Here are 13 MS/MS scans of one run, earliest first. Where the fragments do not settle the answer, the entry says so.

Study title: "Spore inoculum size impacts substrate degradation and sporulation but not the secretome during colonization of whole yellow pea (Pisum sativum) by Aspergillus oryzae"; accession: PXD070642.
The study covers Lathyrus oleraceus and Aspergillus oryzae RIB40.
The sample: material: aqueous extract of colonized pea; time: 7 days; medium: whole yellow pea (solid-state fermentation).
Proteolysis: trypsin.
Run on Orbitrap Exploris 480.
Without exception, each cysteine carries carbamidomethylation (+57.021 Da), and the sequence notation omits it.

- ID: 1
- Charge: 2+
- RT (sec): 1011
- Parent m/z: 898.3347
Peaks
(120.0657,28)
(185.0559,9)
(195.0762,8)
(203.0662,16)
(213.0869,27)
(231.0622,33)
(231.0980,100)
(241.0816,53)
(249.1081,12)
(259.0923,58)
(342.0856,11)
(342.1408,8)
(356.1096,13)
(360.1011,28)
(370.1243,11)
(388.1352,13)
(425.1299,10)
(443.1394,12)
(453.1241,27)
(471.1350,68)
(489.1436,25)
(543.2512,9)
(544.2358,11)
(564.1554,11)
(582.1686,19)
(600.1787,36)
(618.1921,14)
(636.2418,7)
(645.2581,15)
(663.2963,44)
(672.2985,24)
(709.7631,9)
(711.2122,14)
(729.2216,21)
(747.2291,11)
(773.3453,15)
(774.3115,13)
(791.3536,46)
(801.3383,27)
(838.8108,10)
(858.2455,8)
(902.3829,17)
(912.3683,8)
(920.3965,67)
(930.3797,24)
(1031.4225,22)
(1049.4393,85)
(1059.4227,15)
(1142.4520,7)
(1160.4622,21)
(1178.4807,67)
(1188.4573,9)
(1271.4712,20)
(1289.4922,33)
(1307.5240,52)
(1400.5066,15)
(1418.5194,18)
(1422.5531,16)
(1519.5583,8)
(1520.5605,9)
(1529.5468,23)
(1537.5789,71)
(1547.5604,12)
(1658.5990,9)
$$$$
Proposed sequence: EEDDEEEEQREEET
Confidence: firm, 99%
Ion assignments:
y1	120.0657
y2	249.1081
y5	663.2963
y6	791.3536
y7	920.3965
y8	1049.4393
y9	1178.4807
y10	1307.5240
y11	1422.5531
y12	1537.5789
b2	259.0923
b4	489.1436
b5	618.1921
b6	747.2291
b11	1418.5194
b11++	709.7631
b12	1547.5604
b13++	838.8108
y6-H2O	773.3453
y7-H2O	902.3829
y8-H2O	1031.4225
y9-H2O	1160.4622
y10-H2O++	645.2581
y12-H2O	1519.5583
y12-NH3	1520.5605
b2-H2O	241.0816
b3-H2O	356.1096
b4-H2O	471.1350
b5-H2O	600.1787
b6-H2O	729.2216
b10-H2O	1271.4712
b10-H2O++	636.2418
b11-H2O	1400.5066
b12-H2O	1529.5468
b13-H2O	1658.5990
a2	231.0980
int. DD-CO	203.0662
int. DD	231.0622
int. EDD	360.1011
int. EEE-H2O	370.1243
int. EEE	388.1352
int. EEQR	543.2512
int. REEE	544.2358

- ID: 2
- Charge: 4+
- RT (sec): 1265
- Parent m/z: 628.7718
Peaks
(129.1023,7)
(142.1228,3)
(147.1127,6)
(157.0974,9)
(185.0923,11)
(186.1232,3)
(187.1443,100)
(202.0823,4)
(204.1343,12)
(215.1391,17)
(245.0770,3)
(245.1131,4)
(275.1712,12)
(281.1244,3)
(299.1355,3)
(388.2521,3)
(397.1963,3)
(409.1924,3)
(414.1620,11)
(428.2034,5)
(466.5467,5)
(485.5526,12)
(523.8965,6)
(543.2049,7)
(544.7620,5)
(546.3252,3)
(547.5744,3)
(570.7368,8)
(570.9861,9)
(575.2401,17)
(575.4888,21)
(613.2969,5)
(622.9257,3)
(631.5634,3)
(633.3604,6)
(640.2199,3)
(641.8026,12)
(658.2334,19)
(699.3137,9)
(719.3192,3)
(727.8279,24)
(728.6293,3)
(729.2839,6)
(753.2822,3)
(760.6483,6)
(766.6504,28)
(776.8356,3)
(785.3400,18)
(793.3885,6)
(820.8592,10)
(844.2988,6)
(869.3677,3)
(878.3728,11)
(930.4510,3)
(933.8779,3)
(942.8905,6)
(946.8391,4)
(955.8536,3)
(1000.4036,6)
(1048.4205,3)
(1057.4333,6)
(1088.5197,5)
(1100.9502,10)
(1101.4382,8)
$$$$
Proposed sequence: TIPSNDEDADGN[+0.9840]GHGTHCSGTIAGK
Confidence: firm, 98%
Ion assignments:
y1	147.1127
y2	204.1343
y3	275.1712
y4	388.2521
y6	546.3252
y7	633.3604
y8	793.3885
y8++	397.1963
y9	930.4510
y11	1088.5197
y11++	544.7620
y12++	613.2969
y12+++	409.1924
y13++	641.8026
y13+++	428.2034
y14++	699.3137
y14+++	466.5467
y15++	727.8279
y15+++	485.5526
y16++	785.3400
y16+++	523.8965
y17++	820.8592
y17+++	547.5744
y18++	878.3728
y19++	942.8905
y20++	1000.4036
y21++	1057.4333
y22++	1100.9502
y23+++	766.6504
y23++++	575.2401
b2	215.1391
y1-H2O	129.1023
y2-H2O	186.1232
y15-NH3++	719.3192
y16-NH3++	776.8356
y18-H2O++	869.3677
y19-H2O++	933.8779
y21-H2O++	1048.4205
a2	187.1443
int. PS-CO	157.0974
int. PS	185.0923
int. SN	202.0823
int. DE	245.0770
int. PSN-H2O	281.1244
int. PSN	299.1355
int. PSND	414.1620
int. PSNDE	543.2049
int. PSNDED	658.2334
y23++++ iso1	575.4888

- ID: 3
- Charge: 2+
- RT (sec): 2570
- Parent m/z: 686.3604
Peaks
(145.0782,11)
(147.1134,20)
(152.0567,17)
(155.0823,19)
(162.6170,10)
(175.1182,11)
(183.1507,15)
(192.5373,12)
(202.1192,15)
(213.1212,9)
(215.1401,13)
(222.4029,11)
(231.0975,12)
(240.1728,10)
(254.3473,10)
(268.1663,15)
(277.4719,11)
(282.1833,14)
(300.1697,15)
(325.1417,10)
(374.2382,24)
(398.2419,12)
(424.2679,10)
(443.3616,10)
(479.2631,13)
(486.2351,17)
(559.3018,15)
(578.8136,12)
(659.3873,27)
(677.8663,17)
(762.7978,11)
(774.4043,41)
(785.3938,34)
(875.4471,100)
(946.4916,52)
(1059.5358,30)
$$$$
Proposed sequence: GTGPLATN[+0.9840]GIDAGVK
Confidence: fair, 80%
Other possibilities: something unlisted (speculative, 20%)
Ion assignments:
y1	147.1134
y4	374.2382
y8	774.4043
y9	875.4471
y10	946.4916
y12++	578.8136
b6-H2O	479.2631
int. GPL	268.1663
int. PLA	282.1833

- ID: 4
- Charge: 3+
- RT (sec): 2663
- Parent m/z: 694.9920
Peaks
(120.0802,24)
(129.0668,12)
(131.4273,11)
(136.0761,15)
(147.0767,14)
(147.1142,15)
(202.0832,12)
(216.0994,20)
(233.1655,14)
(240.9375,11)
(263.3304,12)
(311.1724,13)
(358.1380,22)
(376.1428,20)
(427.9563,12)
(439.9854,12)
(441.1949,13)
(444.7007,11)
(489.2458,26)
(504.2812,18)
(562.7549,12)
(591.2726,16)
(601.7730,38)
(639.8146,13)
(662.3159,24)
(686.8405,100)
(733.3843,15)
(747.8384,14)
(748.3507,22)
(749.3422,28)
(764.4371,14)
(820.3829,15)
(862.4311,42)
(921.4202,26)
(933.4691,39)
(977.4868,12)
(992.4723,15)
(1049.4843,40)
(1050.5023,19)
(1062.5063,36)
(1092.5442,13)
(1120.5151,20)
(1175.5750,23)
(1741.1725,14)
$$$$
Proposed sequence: SSNSLVTDSAAGATAFSCAHK at M+1
Confidence: good, 90%
Ion assignments:
y1	147.1142
y6	749.3422
y7	820.3829
y8	921.4202
y9	992.4723
y10	1049.4843
y11	1120.5151
y15++	747.8384
b4	376.1428
b4-H2O	358.1380
a2	147.0767
Imm-F	120.0802

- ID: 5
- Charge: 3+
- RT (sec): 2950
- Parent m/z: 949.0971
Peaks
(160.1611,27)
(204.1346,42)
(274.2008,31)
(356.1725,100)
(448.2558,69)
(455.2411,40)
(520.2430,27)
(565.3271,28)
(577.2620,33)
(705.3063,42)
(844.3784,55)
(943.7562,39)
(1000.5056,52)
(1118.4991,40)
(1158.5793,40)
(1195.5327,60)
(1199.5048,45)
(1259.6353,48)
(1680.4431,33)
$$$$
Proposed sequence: AFHVHQFGDNTNGCTSAGPHFNPFGK at M+1
Confidence: good, 85%
Other possibilities: AFHVHQFGDNTN[+0.9840]GCTSAGPHFNPFGK (speculative, 5%)
Either deamidation, or the instrument picked a heavier isotope.
Ion assignments (best match):
y2	204.1346
y4	448.2558
y9	1000.5056
y11	1158.5793
y12	1259.6353
y22++	1195.5327
b3	356.1725
b4	455.2411
b9++	520.2430
b10++	577.2620
y21-NH3++	1118.4991

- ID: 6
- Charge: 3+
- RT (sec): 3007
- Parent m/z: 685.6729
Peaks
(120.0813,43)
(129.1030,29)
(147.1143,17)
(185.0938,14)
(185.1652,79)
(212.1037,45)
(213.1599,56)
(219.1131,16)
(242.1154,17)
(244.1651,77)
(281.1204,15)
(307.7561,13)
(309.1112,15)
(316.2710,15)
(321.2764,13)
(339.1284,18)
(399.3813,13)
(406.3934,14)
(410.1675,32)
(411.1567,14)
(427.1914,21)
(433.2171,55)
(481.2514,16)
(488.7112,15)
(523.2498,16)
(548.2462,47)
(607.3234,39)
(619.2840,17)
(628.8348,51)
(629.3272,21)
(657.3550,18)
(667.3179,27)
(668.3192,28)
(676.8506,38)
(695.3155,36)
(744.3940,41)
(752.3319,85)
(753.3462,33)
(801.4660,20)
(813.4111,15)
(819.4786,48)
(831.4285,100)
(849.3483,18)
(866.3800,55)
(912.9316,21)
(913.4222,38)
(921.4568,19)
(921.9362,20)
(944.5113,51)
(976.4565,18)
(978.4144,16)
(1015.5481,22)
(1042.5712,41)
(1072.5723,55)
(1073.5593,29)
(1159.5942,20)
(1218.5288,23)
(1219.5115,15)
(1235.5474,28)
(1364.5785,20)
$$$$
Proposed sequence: VLIDLHGAPGSQNGFDNSGR at M+1
Confidence: good, 90%
Ion assignments:
y4	433.2171
y5	548.2462
y6	695.3155
y7	752.3319
y8	866.3800
y12	1235.5474
b2	213.1599
b8	819.4786
y8-NH3	849.3483
y12-NH3	1218.5288
y18-NH3++	912.9316
b8-H2O	801.4660
b11-H2O	1042.5712
a2	185.1652
int. PGS	242.1154
Imm-F	120.0813

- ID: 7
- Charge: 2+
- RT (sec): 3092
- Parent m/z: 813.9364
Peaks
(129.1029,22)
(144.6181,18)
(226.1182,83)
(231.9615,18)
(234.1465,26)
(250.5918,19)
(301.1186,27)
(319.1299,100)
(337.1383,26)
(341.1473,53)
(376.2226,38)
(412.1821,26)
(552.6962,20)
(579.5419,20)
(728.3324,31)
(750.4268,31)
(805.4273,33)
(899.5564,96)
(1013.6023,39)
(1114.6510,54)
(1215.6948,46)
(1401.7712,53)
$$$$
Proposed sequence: PQDATTNPSLILAASK
Confidence: firm, 99%
Ion assignments:
y2	234.1465
y4	376.2226
y9	899.5564
y10	1013.6023
y11	1114.6510
y12	1215.6948
y14	1401.7712
b2	226.1182
b3	341.1473
b4	412.1821
b7	728.3324
y1-H2O	129.1029
parent-NH3++	805.4273

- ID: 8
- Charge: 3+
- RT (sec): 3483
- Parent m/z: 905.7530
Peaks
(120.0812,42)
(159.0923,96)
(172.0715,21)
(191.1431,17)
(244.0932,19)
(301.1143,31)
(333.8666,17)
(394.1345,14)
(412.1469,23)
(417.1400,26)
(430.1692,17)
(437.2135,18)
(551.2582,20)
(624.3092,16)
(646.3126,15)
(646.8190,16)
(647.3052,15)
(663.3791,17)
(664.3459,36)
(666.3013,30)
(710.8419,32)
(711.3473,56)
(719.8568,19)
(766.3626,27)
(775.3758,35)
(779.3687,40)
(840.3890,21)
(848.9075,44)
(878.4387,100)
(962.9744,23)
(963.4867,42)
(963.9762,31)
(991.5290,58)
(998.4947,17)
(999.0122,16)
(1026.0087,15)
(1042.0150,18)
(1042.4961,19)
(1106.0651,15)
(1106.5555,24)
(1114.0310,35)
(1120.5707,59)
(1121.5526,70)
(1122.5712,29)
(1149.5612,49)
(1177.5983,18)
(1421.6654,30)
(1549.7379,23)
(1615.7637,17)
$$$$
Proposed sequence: DDWAGSSAPVIFSHSSAYAVCPHPR at M+1
Confidence: good, 90%
Ion assignments:
y5	666.3013
y14	1615.7637
y17++	962.9744
y18++	998.4947
y19++	1042.0150
y21++	1114.0310
y22++	1149.5612
b3	417.1400
int. DWAG	430.1692
Imm-F	120.0812
Imm-W	159.0923

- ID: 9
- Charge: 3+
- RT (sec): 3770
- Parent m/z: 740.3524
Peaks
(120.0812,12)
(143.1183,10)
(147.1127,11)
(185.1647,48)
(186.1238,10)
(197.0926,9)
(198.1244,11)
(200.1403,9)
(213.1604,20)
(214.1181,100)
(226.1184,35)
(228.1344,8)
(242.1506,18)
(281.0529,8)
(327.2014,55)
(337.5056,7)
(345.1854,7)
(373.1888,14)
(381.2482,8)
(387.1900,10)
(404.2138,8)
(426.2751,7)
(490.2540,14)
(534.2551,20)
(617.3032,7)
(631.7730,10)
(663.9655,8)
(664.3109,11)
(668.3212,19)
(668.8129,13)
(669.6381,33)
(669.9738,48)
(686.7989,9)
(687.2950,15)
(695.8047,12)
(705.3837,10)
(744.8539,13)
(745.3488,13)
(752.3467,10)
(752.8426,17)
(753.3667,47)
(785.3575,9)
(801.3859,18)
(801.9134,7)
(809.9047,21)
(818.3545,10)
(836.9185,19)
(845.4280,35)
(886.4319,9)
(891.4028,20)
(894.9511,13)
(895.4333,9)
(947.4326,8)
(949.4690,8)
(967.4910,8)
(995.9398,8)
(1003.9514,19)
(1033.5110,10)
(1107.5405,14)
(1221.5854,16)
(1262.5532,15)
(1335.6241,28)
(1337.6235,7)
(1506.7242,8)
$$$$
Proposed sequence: VIPQFMLQGGDFTNHN[+0.9840]GTGGK
Confidence: fair, 80%
Other possibilities: something unlisted (speculative, 20%)
Ion assignments:
y1	147.1127
y6	534.2551
y8	785.3575
y13	1262.5532
y13++	631.7730
y14++	695.8047
y15++	752.3467
y17++	891.4028
y19++	1003.9514
y19+++	669.6381
b2	213.1604
y2-H2O	186.1238
y14-H2O++	686.7989
y14-NH3++	687.2950
a2	185.1647
int. PQF	373.1888
Imm-F	120.0812
y19+++ iso1	669.9738
y15++ iso1	752.8426

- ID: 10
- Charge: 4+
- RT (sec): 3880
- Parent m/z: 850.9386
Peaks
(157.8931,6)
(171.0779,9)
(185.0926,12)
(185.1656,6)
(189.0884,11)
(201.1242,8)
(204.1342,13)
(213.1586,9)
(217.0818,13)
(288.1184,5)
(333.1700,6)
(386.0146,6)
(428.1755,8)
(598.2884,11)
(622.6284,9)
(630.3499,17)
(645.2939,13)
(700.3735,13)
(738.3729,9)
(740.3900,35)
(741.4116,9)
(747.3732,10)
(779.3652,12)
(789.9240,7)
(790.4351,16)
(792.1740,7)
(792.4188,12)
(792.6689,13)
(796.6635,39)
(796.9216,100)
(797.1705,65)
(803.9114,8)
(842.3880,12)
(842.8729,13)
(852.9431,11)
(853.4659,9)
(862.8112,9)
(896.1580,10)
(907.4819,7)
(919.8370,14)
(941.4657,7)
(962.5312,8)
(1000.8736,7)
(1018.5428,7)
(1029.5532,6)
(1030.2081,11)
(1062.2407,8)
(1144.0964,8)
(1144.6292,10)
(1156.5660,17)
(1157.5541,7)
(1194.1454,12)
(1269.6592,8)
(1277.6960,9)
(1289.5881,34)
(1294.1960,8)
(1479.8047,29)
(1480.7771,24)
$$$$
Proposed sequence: TDPSNEAVTVVGGHSGVTIVPLLSQSSHPSIEGK at M+1
Confidence: fair, 75%
Other possibilities: TDPSN[+0.9840]EAVTVVGGHSGVTIVPLLSQSSHPSIEGK (speculative, 10%)
Either deamidation, or the instrument picked a heavier isotope.
Ion assignments (best match):
y2	204.1342
y6	630.3499
y9	941.4657
y11	1156.5660
y12	1269.6592
y14	1479.8047
y14++	740.3900
y15++	789.9240
y20++	1018.5428
y23++	1144.0964
y26+++	862.8112
y29+++	962.5312
y31+++	1029.5532
b2	217.0818
a2	189.0884
int. PSNE	428.1755
int. PSNEAV	598.2884

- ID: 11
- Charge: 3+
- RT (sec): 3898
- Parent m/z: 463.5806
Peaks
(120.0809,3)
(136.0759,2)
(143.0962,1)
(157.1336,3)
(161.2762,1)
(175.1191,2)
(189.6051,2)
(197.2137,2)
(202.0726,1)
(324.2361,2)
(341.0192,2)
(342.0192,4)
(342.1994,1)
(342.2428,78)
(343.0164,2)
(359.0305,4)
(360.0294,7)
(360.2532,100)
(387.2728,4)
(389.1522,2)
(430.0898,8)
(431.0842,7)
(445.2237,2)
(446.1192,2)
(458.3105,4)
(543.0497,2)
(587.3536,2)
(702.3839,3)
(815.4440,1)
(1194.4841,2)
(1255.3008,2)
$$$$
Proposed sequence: AILCDIDEAVIR at M+1
Confidence: good, 90%
Ion assignments:
y1	175.1191
y3	387.2728
y4	458.3105
y5	587.3536
y6	702.3839
a2	157.1336

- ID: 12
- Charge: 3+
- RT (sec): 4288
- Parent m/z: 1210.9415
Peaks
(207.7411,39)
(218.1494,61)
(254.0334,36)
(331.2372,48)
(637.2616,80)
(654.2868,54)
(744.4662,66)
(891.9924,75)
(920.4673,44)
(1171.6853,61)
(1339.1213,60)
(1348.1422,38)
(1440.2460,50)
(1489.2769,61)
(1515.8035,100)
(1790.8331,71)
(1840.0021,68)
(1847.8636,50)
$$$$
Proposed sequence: GGDPNNVVALGGHTDSVEAGPGINDDGSGIISNLVIAK at M+1
Confidence: tentative, 60%
Other possibilities: something unlisted (tentative, 40%)
Ion assignments:
y2	218.1494
y3	331.2372
y7	744.4662
y12	1171.6853
y15	1515.8035
y18++	891.9924
y19	1840.0021
b7	654.2868
b19	1790.8331
b20	1847.8636
b7-NH3	637.2616
b10-NH3	920.4673

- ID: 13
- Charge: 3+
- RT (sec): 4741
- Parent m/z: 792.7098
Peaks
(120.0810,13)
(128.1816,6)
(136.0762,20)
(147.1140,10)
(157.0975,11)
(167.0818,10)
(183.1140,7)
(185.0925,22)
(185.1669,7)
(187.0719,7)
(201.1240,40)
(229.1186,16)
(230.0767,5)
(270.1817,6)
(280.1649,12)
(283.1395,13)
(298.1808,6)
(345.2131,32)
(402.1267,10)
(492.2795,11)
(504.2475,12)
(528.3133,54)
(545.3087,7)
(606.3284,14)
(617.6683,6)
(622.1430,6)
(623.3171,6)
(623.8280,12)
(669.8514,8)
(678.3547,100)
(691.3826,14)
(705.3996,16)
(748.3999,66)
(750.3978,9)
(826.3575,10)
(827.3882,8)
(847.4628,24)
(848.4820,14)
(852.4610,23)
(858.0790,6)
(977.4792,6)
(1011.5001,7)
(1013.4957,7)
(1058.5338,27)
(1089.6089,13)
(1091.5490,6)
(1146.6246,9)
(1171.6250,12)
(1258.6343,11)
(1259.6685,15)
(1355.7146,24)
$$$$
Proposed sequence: GDNDPLDVCEIGELVGYPGQVK at M+2
Confidence: good, 90%
Ion assignments:
y1	147.1140
y5	528.3133
y6	691.3826
y7	748.3999
y8	847.4628
y10	1089.6089
y10++	545.3087
y11	1146.6246
b4	402.1267
b8	826.3575
int. LVG	270.1817
int. PGQ	283.1395
Imm-Y	136.0762